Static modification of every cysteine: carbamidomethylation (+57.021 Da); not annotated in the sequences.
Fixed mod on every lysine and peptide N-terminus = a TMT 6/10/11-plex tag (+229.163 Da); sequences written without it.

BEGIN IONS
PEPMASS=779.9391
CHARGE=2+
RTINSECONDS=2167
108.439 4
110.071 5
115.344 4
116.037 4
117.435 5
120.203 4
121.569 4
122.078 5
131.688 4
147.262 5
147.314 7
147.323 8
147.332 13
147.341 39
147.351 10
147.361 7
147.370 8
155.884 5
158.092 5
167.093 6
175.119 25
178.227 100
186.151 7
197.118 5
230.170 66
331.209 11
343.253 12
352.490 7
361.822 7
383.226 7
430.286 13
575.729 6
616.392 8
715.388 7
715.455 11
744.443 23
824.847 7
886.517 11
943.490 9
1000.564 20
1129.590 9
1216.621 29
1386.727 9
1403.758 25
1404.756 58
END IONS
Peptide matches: {"LSSVQAANVEVGR": "99%"}
Elemental formula: C63[13C]4H116N19[15N]O22
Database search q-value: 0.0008
Organism: Rattus norvegicus
Order not shown by the fragments: S3-V4, V9-E10, V11-G12
Peak annotations:
m/z 158.09: y1-NH3
m/z 175.12: y1
m/z 230.17: intact tag
m/z 331.21: y3
m/z 343.25: b1
m/z 430.29: b2
m/z 616.39: b4
m/z 744.44: b5
m/z 886.52: b7
m/z 943.49: y9
m/z 1000.56: b8
m/z 1129.59: y11
m/z 1216.62: y12

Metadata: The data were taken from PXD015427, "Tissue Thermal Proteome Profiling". Sample organism: Rattus norvegicus. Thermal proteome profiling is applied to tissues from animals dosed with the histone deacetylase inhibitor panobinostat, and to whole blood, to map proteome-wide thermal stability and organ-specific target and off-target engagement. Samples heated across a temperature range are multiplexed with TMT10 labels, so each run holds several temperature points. enzyme=trypsin. Data were collected with HCD fragmentation on Q Exactive.